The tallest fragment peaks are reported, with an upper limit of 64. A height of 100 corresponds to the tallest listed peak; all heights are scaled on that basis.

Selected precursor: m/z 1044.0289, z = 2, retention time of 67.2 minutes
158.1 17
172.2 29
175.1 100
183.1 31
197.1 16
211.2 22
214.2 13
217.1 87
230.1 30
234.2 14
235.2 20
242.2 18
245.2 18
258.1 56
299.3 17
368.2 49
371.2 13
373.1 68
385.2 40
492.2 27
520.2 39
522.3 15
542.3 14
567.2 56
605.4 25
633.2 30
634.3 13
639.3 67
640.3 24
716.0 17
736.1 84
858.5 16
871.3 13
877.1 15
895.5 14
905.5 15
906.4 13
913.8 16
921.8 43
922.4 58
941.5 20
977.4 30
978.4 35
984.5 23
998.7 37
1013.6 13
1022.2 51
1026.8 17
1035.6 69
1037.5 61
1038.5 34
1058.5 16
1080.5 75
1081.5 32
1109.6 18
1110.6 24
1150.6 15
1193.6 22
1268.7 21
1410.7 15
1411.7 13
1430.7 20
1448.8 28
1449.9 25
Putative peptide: MIPC[Carbamidomethyl]DFLIPVQTQHPIR with a sodium ion in place of a proton (+21.982 Da); the site is not settled
Conf.: 40%
Not ruled out: -
Fragment annotation: y1 175.1 | y3 385.2 | y4 522.3 | y8 978.4 | y12 1448.8 | y15^2 922.4 | b2 245.2 | b5 639.3 | b9 1109.6 | y1-NH3 158.1 | y5-NH3 633.2 | y9-NH3 1058.5 | y12-H2O 1430.7 | a2 217.1 | a7 871.3 | y5-NH3+i 634.3 | b5+i 640.3 | y12+i 1449.9

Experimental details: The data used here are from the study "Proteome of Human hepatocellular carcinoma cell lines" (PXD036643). In terms of species, the sample is from Homo sapiens. Sample details: run type: fraction series; strain: HCCLM3; material: cultured cells; health: hepatocellular carcinoma; medium: DMEM with 10% fetal bovine serum; extract: whole-cell lysate tryptic peptides, high-pH reversed-phase fractionated; fraction: 1. The proteins had been digested by trypsin. Data were collected with HCD fragmentation on Q Exactive HF. Fragments were measured at unit resolution, so match them within 0.5 m/z.